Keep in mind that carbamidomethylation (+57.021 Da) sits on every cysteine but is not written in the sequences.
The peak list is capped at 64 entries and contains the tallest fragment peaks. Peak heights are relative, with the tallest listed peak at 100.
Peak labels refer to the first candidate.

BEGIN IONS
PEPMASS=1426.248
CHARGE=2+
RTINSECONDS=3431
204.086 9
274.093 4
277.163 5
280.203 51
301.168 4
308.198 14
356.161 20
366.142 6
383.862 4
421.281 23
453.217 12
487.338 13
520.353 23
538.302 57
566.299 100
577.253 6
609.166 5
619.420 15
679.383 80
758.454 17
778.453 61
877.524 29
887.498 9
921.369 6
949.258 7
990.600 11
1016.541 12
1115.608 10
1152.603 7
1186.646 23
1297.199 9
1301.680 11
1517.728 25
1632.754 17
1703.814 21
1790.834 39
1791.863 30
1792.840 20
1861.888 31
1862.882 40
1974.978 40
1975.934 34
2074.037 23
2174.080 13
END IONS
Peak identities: internal PPI = 308.198, b3 = 356.161, internal PPIL = 421.281, b4 = 453.217, y4 = 487.338, internal PPILV = 520.353, a5 = 538.302, b5 = 566.299, internal PPILVV = 619.420, b6 = 679.383, y7 = 758.454, b7 = 778.453, b8 = 877.524, y8 = 887.498, b9 = 990.600, y9 = 1016.541, y10 = 1115.608, y11 = 1186.646, y25^2+ = 1297.199, y12 = 1301.680, y16 = 1703.814, y17 = 1790.834, y18 = 1861.888, y18 isotope = 1862.882, y19 = 1974.978, y20 = 2074.037
Proposed sequence: [-17.0265]-QFPPILVVLASADSEDAVEEAAEALRK [99%]
Mods: cyclisation to pyroglutamate on the N-terminus
Molecular formula: C127H203N31O43
Calculated mass: 2850.4651 Da
Cleavages seen: 17 of 26
Neutral mass: 2850.481 Da

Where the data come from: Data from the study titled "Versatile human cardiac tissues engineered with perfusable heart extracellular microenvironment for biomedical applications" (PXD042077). Species sampled: Sus scrofa domesticus. Recorded for this sample: material: decellularized heart extracellular matrix hydrogel. Enzymatic digestion was performed using trypsin. Tandem mass spectra were obtained on Q Exactive HF by means of HCD fragmentation.